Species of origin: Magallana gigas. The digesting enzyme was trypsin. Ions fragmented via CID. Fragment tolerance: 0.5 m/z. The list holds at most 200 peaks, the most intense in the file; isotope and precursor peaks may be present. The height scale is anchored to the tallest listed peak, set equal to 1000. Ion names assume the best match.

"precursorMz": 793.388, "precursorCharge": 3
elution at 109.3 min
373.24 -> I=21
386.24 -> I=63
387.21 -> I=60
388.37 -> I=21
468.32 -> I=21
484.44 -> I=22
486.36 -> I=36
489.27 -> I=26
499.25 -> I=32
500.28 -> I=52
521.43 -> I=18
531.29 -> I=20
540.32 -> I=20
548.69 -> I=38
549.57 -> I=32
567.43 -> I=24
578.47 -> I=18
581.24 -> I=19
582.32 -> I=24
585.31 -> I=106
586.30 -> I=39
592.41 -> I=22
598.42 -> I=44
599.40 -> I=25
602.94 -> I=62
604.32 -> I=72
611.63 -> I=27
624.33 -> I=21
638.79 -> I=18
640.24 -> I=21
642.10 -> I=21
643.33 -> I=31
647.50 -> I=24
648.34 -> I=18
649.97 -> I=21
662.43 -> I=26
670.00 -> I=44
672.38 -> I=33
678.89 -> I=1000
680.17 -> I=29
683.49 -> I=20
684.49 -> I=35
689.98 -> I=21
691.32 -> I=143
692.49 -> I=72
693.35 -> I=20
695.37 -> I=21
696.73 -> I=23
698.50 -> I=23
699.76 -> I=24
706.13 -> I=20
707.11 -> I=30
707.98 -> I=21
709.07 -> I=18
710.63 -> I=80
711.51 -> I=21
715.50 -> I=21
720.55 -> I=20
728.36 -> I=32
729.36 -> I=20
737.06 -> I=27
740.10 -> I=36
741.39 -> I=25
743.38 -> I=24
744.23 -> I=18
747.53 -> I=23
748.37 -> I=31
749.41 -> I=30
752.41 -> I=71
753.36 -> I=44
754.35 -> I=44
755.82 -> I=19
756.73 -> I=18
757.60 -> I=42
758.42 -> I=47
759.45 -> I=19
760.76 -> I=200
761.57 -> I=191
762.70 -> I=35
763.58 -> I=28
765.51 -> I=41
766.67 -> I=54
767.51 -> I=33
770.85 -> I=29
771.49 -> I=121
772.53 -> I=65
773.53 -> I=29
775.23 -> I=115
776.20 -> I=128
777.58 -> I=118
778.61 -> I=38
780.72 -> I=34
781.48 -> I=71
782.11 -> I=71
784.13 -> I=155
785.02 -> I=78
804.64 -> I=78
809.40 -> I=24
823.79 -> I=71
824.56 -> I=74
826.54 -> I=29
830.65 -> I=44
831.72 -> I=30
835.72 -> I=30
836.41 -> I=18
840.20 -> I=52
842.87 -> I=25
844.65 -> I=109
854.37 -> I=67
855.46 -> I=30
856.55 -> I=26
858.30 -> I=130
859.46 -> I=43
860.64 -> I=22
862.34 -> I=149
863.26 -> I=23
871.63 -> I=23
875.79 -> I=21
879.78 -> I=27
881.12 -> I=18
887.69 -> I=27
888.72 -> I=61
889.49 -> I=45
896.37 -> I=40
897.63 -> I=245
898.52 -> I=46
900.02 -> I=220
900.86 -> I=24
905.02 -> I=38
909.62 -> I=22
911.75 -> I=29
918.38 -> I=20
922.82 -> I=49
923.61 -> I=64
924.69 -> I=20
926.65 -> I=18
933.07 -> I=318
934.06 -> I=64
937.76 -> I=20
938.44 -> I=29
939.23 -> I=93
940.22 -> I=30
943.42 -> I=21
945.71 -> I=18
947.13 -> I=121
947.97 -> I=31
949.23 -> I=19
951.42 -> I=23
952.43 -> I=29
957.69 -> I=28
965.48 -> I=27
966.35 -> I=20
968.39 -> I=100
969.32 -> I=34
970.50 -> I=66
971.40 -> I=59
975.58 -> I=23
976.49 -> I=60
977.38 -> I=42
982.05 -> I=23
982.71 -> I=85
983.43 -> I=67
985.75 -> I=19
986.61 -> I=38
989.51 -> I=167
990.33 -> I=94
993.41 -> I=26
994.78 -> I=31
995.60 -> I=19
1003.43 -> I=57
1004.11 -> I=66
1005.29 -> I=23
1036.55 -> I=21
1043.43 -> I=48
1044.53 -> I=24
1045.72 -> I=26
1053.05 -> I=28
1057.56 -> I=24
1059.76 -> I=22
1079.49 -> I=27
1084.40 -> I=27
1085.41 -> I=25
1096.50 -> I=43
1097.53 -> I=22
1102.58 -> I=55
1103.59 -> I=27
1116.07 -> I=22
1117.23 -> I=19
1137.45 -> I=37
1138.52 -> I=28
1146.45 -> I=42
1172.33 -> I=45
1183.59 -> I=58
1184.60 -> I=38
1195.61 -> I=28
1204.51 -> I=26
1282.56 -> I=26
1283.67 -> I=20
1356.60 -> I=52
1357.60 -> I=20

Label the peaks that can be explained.
489.27: y4, 604.32: y5 +D, 691.32: y6 +S, 854.37: y7 +Y, 968.39: y8 +N, 1096.50: y9 +Q, 1195.61: y10 +V, 760.76: y13 2+ +PEV, 897.63: y16 2+ +DAS, 947.13: y17 2+ +V, 373.24: b4, 585.31: b6 +LV, 771.49: b8 +DA, 858.30: b9 +S, 1183.59: b12 +PEV, 844.65: b16 2+, 692.49: y6 iso1, 772.53: b8 iso1, 855.46: y7 iso1, 859.46: b9 iso1, 969.32: y8 iso1, 1097.53: y9 iso1, 1184.60: b12 iso1

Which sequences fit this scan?
SGEVLVDASPEVVQNYSDSLNR
Posterior probability: 99%